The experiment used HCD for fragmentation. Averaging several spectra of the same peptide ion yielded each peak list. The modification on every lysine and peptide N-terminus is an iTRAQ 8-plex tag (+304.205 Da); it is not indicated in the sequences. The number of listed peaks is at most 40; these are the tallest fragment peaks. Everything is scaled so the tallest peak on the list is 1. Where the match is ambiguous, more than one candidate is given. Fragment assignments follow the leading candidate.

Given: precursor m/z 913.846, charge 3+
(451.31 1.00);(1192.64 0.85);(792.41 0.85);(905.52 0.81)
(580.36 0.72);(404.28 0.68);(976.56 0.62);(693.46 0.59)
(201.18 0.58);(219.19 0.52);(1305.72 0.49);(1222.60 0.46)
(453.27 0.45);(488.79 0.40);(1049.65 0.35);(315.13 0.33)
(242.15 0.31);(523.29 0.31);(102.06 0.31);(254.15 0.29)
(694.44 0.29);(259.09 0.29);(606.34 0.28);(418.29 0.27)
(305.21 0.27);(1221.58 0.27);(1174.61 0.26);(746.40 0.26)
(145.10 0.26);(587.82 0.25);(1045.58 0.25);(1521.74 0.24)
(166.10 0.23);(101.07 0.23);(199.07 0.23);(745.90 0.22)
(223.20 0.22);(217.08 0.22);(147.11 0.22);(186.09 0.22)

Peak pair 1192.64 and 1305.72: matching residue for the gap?
Difference 113.08, in line with leucine or isoleucine (L/I) (residue mass 113.08).

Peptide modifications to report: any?
No.

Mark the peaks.
451.31 [y1], 580.36 [y2], 1049.65 [y7], 404.28 [b1], 606.34 [b3], 905.52 [b6], 976.56 [b7], 1192.64 [b9], 1305.72 [b10], 1045.58 [b8-H2O], 186.09 [int QG], 199.07 [int SE-H2O], 217.08 [int SE], 242.15 [int IQ], 315.13 [int QGE], 101.07 [imm Q], 102.06 [imm E], 305.21 [tag ion]

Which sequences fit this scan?
VSDSVLASEIQGEAGSLVIEK
Est. probability: 0.99

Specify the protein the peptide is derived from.
Uncharacterized oxidoreductase YgjR (ygjR, P42599), residues 231 to 251.